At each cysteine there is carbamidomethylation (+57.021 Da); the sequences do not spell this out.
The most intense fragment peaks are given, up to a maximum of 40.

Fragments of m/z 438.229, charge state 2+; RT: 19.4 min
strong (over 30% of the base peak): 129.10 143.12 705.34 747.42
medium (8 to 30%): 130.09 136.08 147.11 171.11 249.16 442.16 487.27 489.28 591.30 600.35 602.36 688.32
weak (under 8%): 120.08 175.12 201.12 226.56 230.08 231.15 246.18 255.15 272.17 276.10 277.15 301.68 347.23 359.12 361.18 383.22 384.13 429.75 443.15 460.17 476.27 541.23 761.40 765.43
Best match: GLNDETVK
ID confidence: 99%
Modifications: none; Calculated monoisotopic mass: 874.4396 Da; Share of listed intensity explained: 57%; Species: Fervidobacterium pennivorans; Measured neutral mass: 874.443 Da; Stretches of unproven order: G1-L2
Peaks accounted for: y1 = 147.11, y2 = 246.18, y3 = 347.23, y4 = 476.27, y5 = 591.30, y6 = 705.34, b2 = 171.11, y1-H2O = 129.10, y1-NH3 = 130.09, y6-NH3 = 688.32, a2 = 143.12, internal TV = 201.12, internal ND = 230.08, internal NDE = 359.12, internal NDET = 460.17

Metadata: In terms of species, the sample is from Fervidobacterium pennivorans DSM 9078. Sample details: strain: DSM 9078; genome: CP003260. Digested with trypsin. Instrument: Orbitrap Exploris 480.